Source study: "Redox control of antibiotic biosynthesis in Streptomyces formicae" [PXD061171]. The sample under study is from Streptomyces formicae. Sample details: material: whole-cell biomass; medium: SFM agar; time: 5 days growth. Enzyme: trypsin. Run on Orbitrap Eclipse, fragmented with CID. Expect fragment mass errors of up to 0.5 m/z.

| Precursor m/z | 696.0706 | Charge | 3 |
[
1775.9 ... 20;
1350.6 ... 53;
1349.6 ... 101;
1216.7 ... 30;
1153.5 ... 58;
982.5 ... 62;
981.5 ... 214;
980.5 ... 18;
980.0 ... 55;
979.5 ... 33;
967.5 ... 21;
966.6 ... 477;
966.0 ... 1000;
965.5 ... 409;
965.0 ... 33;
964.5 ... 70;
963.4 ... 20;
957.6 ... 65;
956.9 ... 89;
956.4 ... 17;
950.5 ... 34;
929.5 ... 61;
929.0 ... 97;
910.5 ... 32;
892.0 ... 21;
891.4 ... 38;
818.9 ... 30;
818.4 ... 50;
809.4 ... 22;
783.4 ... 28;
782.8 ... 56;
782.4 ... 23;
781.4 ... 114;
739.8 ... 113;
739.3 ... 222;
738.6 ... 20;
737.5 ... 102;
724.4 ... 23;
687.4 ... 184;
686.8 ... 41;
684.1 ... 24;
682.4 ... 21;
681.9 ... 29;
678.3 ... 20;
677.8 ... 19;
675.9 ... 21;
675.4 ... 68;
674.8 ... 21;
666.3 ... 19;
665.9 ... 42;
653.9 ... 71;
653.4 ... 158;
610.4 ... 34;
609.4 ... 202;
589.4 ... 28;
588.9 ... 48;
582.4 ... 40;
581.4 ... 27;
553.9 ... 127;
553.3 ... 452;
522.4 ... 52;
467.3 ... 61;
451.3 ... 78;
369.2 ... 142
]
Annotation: 451.3 [y1 +K[TMTpro]]; 522.4 [y2 +A]; 609.4 [y3 +S]; 724.4 [y4 +D]; 781.4 [y5 +G]; 910.5 [y6 +E]; 981.5 [y7 +A]; 1153.5 [y9 +GD]; 1349.6 [y11 +PV]; 675.4 [y11++]; 737.5 [b1 +[TMTpro]-K[TMTpro]]; 369.2 [b1++]; 467.3 [b3++ +PV]; 553.3 [b5++ +GD]; 588.9 [b6++ +A]; 653.4 [b7++ +E]; 681.9 [b8++ +G]; 739.3 [b9++ +D]; 782.8 [b10++ +S]; 818.4 [b11++ +A]; 964.5 [y7-NH3]; 610.4 [y3 isotope]; 738.6 [b1 isotope]; 782.4 [y5 isotope]; 982.5 [y7 isotope]; 1350.6 [y11 isotope]
Assignment: [TMTpro]-K[TMTpro]PVGDAEGDSAK[TMTpro] (confident)
Chemical formula: C72[13C]21H155N17[15N]6O29 | Mass error: +0.6 ppm | Explained intensity: 42% | Bond coverage: 9 of 11 | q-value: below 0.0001 | Protein: Putative exporter (KY5_4497, A0A291QDI9) | Position in protein: 520-531 | Measured neutral mass: 2085.190 Da | Stretches of unproven order: P2-V3, G4-D5